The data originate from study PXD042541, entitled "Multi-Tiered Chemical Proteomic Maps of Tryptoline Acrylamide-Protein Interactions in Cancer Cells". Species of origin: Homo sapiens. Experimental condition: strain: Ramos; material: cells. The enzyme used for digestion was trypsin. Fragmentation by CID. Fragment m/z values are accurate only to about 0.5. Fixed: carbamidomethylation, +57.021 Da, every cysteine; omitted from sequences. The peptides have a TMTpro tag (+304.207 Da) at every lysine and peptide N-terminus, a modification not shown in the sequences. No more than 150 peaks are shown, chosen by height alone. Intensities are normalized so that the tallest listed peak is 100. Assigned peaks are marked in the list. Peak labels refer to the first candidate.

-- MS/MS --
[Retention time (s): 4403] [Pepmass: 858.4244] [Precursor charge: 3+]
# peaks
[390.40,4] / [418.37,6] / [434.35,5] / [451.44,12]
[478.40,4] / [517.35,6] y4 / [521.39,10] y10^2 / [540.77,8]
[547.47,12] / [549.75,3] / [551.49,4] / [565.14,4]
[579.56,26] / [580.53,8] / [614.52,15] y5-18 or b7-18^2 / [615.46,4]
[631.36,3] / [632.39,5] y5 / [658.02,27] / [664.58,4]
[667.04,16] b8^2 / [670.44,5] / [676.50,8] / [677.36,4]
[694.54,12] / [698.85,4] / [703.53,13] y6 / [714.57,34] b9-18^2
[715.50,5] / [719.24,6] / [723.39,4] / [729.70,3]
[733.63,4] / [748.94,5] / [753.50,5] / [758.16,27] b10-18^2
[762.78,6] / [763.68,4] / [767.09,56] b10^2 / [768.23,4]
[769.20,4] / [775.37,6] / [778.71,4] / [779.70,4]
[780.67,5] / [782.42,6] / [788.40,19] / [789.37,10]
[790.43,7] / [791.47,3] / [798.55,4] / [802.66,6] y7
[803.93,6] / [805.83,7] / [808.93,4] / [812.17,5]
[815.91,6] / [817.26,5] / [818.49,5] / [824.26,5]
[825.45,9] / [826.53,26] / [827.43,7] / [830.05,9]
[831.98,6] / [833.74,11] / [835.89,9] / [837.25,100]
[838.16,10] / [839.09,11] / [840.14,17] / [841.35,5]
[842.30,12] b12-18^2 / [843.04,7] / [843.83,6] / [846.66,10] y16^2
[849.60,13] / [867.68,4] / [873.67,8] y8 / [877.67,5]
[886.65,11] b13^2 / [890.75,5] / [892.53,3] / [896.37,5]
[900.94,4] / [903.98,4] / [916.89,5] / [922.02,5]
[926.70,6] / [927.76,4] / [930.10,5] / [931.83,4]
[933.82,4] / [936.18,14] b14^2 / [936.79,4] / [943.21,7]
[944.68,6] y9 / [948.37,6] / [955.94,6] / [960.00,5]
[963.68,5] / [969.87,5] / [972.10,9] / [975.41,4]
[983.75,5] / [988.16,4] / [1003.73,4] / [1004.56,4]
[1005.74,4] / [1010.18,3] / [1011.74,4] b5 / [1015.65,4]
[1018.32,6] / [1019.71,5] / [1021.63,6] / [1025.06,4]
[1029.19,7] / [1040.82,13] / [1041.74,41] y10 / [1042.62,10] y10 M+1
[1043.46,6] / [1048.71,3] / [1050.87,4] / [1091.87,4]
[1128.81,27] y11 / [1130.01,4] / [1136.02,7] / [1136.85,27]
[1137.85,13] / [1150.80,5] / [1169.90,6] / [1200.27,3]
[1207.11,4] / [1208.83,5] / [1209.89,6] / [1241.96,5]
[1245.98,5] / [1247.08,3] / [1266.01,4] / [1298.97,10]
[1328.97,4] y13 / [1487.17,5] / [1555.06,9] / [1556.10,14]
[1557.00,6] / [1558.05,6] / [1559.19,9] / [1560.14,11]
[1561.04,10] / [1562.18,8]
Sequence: HNYYESFSLSPAAVADNVER
Probability correct: 0.99
Modified residues: only the fixed ones
Elemental formula: C108[13C]7H170N28[15N]2O37
Theoretical neutral mass: 2572.2519 Da
Mass error: -0.2 ppm
Share of listed intensity explained: 26%
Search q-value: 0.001
Source protein: Bifunctional arginine demethylase and lysyl-hydroxylase JMJD6 (JMJD6, Q6NYC1)
Organism: Homo sapiens